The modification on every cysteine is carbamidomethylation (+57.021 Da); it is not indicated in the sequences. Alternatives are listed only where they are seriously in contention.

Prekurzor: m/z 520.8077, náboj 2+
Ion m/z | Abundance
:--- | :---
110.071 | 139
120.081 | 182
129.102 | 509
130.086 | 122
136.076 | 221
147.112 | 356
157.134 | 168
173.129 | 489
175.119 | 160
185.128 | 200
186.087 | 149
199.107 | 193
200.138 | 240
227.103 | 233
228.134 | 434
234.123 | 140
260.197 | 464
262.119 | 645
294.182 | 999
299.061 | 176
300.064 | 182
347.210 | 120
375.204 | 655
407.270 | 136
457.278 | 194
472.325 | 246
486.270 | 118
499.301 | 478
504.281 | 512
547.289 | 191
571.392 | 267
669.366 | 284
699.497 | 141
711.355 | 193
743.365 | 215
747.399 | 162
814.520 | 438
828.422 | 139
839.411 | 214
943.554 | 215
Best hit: PEDKVILAR
Match probability: 0.99
Modifications: none; Precursor error: -1.7 ppm; From protein: Transmembrane emp24 domain-containing protein 9 (TMED9, Q9BVK6); Residues: 92-100; Protein's organism: Homo sapiens; Precursor neutral mass: 1039.601 Da; Peptide ends: one end was not made by the enzyme
What each peak is: 175.119 y1, 199.107 a2, 227.103 b2, 472.325 y4, 571.392 y5, 814.520 y7, 943.554 y8

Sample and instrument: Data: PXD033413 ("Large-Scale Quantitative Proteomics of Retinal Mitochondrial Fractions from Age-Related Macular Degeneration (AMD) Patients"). Sample source (organism): Homo sapiens. Conditions of this sample: material: retinal pigment epithelium, organelle-enriched fraction; clinical group: no AMD (Minnesota Grading System stage 1). Digest: trypsin. Acquired on Orbitrap Fusion Lumos.